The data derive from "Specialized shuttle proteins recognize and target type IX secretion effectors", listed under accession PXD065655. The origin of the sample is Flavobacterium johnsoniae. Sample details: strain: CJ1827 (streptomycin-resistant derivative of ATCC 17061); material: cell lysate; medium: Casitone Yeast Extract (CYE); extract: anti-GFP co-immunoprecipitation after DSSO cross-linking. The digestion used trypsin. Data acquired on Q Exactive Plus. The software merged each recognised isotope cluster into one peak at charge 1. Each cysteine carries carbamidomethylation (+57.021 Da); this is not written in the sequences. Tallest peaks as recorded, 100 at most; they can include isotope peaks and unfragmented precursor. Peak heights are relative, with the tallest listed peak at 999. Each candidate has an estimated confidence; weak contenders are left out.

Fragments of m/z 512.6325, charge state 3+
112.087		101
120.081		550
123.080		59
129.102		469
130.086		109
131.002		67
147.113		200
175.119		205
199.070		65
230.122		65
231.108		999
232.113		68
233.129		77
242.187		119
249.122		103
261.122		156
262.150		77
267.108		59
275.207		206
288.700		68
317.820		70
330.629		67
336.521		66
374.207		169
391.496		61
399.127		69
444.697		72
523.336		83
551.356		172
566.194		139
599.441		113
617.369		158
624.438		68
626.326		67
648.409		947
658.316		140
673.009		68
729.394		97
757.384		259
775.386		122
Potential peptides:
- EDVFKGVIPYLKK (secure, 99%)
Mods: none; Formula: C74H118N16O19; Calculated mass: 1534.8759 Da; Intensity explained: 55%; Bond coverage: 6 of 12; Protein match: Tetratricopeptide repeat-containing protein (SAMN05444388_105333, A0A1M5PDG3); Precursor neutral mass: 1534.876 Da; Order taken from the database: E1-F4, K5-V7, Y10-L11
Peak labels: y1 (147.113), y2 (275.207), y4 (551.356), y5 (648.409), y9 2+ (523.336), b7 (775.386), y1-H2O (129.102), y1-NH3 (130.086), b6-H2O (658.316), b7-H2O (757.384), internal-PY-CO (233.129), internal-LK (242.187), internal-PY (261.122), internal-IPY (374.207), F immonium (120.081)